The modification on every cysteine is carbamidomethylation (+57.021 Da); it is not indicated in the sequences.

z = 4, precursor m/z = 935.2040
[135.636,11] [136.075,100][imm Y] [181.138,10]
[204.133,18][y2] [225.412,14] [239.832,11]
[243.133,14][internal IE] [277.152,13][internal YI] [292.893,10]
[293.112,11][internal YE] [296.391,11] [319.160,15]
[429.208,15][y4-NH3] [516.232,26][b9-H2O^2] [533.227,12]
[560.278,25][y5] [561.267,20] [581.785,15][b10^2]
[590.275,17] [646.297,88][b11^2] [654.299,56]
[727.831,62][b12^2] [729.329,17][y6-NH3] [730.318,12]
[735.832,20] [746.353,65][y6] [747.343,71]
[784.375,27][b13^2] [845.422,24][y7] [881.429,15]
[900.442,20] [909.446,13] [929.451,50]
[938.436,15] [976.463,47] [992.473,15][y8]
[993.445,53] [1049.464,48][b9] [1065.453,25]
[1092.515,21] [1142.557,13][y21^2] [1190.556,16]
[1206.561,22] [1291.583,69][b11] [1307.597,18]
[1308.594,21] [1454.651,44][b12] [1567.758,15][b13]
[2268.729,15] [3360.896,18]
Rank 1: RPMDVYETGIEYIVAQGPTNQGLNVM(+15.99)VWNQNGK, 80%; alternatively RPMDVYETGIEYIVAQGP(+15.99)TNQGLNVMVWNQNGK, 10%
Source protein: ADAMTS-like protein 2 (Adamtsl2, Q7TSK7) | Location: 288-320 | Protein's organism: Mus musculus | Observed mass: 3736.787 Da

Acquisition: The sample under study is from Mus musculus. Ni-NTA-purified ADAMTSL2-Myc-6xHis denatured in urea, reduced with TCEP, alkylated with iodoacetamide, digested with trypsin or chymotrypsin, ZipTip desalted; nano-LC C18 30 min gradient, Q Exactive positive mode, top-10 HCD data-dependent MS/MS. Cleaved with trypsin. Acquisition: HCD on Q Exactive.